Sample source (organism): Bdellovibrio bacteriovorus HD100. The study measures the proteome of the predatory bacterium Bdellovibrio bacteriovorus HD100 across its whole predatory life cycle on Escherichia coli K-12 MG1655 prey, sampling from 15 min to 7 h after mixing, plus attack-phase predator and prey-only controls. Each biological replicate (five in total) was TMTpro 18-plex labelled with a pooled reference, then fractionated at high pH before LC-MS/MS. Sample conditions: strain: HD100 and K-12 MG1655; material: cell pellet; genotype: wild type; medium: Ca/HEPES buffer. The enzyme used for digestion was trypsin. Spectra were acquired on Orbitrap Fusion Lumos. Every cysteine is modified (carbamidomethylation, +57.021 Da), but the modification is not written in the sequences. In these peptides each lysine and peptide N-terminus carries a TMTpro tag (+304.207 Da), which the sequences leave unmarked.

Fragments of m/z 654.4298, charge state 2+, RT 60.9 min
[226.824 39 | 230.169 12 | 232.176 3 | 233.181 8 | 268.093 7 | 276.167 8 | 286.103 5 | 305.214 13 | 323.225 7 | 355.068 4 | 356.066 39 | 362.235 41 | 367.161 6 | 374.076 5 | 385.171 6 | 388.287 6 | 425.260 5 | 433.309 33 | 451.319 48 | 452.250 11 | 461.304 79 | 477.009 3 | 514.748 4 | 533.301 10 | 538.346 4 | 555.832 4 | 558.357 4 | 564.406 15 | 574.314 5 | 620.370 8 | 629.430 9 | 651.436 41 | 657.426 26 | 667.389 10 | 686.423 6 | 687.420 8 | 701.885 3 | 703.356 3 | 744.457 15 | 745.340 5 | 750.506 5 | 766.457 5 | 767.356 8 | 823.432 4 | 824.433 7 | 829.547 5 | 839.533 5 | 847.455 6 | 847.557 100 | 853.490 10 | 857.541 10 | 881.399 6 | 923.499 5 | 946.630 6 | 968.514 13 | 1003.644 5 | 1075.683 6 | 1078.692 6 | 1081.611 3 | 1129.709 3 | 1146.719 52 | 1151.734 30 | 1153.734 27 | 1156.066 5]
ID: GVPVSIK (near certain, 99%)
Modifications: only the fixed ones
Elemental formula: C48[13C]14H108N10[15N]4O15
Matched intensity: 50%
Bond coverage: 6 of 6
Order taken from the database: none
Peak annotations: {"whole tag": 305.214, "b(1)": 362.235, "a(2)": 433.309, "y(1)": 451.319, "b(2)": 461.304, "b(3)": 558.357, "y(2)": 564.406, "a(4)": 629.430, "y(3)": 651.436, "b(4)": 657.426, "b(5)": 744.457, "y(4)": 750.506, "y(5)-H2O": 829.547, "b(6)-H2O": 839.533, "y(5)": 847.557, "b(6)": 857.541, "y(6)": 946.630}
Likely also present: M[+15.9949]ADENLDSVEIHLR (3+), giving y(3) 425.260, y(4) 538.346, y(5) 667.389, y(6) 766.457, b(4) 767.356, y(7) 853.490, b(5) 881.399, y(8) 968.514